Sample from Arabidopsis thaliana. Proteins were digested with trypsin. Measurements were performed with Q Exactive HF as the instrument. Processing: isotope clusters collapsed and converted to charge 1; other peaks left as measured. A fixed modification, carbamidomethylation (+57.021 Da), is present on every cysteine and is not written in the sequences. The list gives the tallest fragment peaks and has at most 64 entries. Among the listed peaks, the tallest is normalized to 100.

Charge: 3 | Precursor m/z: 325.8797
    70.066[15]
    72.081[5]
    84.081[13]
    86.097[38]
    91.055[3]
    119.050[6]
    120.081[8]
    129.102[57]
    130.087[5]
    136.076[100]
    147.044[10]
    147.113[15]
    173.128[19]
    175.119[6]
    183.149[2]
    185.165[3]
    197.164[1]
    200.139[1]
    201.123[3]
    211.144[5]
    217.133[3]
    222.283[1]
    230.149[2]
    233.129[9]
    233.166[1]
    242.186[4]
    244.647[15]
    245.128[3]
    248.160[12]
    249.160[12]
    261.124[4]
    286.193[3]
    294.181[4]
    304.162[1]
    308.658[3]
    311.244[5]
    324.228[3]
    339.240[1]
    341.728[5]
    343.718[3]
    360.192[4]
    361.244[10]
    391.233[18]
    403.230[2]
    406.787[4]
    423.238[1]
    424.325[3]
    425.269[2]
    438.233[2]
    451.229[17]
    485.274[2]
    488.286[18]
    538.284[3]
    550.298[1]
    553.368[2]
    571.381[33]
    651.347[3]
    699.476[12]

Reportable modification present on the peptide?
Modifications to report: none.

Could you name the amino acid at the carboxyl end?
It is lysine (K).

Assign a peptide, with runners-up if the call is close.
YIKPLLTK [99%]

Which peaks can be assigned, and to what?
136.08 is Imm-Y, 129.10 is y1-H2O, 86.10 is Imm-L/I, 571.38 is y5, 70.07 is Imm-P, 147.11 is y1, 84.08 is Imm-K-NH3, 248.16 is y2, 249.16 is a2, 699.48 is y6, 361.24 is y3, 130.09 is y1-NH3, 341.73 is y6-NH3^2, 211.14 is internal-PL, 242.19 is internal-IK, 406.79 is y7^2, 286.19 is y5^2, 324.23 is internal-PLL, 230.15 is y2-H2O, 183.15 is internal-PL-CO, 553.37 is y5-H2O, 485.27 is b4-NH3, 339.24 is internal-IKP

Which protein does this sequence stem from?
N-terminal acetyltransferase A complex auxiliary subunit NAA15 (NAA15, Q8VZM1), residues 321 to 328 (not unique: other genes encoding it, 2).